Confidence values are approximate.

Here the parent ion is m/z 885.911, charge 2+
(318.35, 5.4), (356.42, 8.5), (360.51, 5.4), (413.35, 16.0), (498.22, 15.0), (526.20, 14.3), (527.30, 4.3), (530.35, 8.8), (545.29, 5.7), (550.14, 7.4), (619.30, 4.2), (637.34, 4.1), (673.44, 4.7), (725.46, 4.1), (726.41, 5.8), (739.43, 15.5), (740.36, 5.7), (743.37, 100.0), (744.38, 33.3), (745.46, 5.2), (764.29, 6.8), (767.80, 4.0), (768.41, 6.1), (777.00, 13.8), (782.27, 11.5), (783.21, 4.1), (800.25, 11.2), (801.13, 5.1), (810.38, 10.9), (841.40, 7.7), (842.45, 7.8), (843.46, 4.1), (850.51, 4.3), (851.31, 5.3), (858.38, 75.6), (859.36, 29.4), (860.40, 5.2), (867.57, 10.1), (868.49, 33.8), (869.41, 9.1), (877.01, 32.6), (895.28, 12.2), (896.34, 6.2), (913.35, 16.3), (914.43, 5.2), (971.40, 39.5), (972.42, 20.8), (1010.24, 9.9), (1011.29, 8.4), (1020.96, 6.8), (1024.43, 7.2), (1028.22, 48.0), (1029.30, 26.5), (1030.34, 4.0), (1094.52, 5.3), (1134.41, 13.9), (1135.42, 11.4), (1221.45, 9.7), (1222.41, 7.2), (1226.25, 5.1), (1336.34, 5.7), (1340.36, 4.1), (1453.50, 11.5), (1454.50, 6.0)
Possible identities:
1. FATDDSYLDPTNINGK | 0.99
PTMs: none
Formula: C77H115N19O29
Intensity explained: 69%
Bonds covered: 9 of 15
Measured neutral mass: 1769.807 Da
Order not shown by the fragments: F1-A2, T3-D5, P10-T11, N14-K16
Fragment ions:
* 545.29 = y5
* 743.37 = y7
* 858.38 = y8
* 971.40 = y9
* 1134.41 = y10
* 1221.45 = y11
* 777.00 = y14^2
* 550.14 = b5
* 800.25 = b7
* 913.35 = b8
* 1028.22 = b9
* 1340.36 = b12
* 1453.50 = b13
* 725.46 = y7-H2O
* 841.40 = y8-NH3
* 767.80 = y14-H2O^2
* 619.30 = b6-H2O
* 782.27 = b7-H2O
* 895.28 = b8-H2O
* 1010.24 = b9-H2O
* 877.01 = precursor-H2O^2
* 744.38 = y7 M+1
* 801.13 = b7 M+1
* 859.36 = y8 M+1
* 896.34 = b8-H2O M+1
* 914.43 = b8 M+1
* 972.42 = y9 M+1
* 1029.30 = b9 M+1
* 1135.42 = y10 M+1
* 1222.41 = y11 M+1
* 1454.50 = b13 M+1

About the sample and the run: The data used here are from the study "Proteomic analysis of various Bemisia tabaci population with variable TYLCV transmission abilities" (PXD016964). This sample is of Bemisia tabaci origin. The sample: material: whole adult insects; medium: cotton seedlings. Digestion: trypsin. These spectra were measured on LTQ Orbitrap Velos. Fragments were measured at unit resolution, so match them within 0.5 m/z.